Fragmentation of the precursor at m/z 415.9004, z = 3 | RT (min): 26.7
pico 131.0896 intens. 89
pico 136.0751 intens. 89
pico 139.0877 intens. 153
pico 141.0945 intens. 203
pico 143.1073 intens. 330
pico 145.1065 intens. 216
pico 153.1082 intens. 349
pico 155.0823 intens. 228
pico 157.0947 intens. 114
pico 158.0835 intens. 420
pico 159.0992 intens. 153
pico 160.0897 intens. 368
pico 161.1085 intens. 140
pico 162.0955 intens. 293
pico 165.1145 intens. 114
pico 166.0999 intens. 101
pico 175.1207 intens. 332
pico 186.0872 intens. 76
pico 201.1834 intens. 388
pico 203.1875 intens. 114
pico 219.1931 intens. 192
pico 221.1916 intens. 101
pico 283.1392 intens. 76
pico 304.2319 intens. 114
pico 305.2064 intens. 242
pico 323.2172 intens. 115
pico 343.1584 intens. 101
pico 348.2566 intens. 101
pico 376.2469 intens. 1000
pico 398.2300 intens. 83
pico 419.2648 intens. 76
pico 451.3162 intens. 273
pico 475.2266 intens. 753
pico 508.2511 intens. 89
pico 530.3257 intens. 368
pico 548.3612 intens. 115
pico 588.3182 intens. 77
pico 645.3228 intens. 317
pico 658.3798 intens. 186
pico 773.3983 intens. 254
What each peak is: 376.2469 -> b1, 475.2266 -> y4, 530.3257 -> b3, 175.1207 -> y1, 645.3228 -> y6, 773.3983 -> y8, 658.3798 -> b5, 348.2566 -> a1, 588.3182 -> y5, 186.0872 -> int GAG, 283.1392 -> int PGAG
Putative peptide: (itraq8)-APGAGLGQDR
How sure: 99%
Lower-ranked matches: nothing close
Chemical formula: C45[13C]7H88N17[15N]O17
Monoisotopic mass: 1244.6780 Da
Precursor mass error: +1.1 ppm
Intensity explained: 40%
Cleavages seen: 7 of 9
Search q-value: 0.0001
Taxon: Homo sapiens

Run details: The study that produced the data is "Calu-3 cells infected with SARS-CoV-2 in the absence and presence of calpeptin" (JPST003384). The sample comes from Homo sapiens. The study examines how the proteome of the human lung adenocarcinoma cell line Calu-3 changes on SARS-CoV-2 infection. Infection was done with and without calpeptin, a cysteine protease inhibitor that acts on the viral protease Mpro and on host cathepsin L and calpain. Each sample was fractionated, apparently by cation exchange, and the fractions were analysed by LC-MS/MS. Sample conditions: strain: Calu-3; material: cells. The peptides result from digestion with trypsin. The measurements were made on TripleTOF 5600.